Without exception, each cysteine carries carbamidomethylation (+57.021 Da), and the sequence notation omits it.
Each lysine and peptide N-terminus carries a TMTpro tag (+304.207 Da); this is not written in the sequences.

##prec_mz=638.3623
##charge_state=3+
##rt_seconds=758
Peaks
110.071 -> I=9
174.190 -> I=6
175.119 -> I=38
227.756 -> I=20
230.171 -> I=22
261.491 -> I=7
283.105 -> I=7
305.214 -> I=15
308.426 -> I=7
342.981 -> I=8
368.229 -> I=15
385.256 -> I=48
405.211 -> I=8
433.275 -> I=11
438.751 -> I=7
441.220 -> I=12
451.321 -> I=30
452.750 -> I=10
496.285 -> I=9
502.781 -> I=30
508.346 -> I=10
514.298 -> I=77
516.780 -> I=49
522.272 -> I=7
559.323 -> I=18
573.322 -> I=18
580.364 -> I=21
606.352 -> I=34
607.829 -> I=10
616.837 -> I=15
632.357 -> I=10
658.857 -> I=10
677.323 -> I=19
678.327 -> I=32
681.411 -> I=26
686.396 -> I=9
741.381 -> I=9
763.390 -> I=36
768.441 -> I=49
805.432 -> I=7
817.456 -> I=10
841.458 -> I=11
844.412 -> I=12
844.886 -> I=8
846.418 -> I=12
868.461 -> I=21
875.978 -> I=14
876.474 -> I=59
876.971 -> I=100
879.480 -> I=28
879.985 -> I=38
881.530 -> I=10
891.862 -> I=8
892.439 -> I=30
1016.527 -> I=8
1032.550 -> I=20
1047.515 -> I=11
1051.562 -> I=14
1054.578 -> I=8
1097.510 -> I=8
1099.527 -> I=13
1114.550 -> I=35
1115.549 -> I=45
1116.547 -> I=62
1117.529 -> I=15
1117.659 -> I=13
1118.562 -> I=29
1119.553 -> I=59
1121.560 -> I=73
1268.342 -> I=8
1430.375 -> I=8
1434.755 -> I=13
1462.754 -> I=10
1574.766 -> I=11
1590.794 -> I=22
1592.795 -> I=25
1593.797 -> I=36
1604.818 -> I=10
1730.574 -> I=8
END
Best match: RNQNSQISTEK (firm, 99%)
Mods: only the fixed ones; Elemental formula: C67[13C]14H139N21[15N]4O27; Calculated monoisotopic mass: 1912.0623 Da; Mass error: +1.4 ppm; Explained intensity: 19%; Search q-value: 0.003
Marked peaks: 451.321 -> y1 | 580.364 -> y2 | 681.411 -> y3 | 768.441 -> y4 | 881.530 -> y5 | 817.456 -> b4 | 452.750 -> b5 2+ | 1032.550 -> b6 | 516.780 -> b6 2+ | 573.322 -> b7 2+ | 616.837 -> b8 2+ | 1462.754 -> b10 | 1434.755 -> y10-H2O | 686.396 -> b3-NH3 | 607.829 -> b8-H2O 2+ | 632.357 -> p-H2O 3+ | 305.214 -> tag ion

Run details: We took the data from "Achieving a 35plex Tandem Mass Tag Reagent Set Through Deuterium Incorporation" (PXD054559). Taxonomy: Homo sapiens. Experimental condition: material: cells. Digest: trypsin. Fragmentation technique: HCD.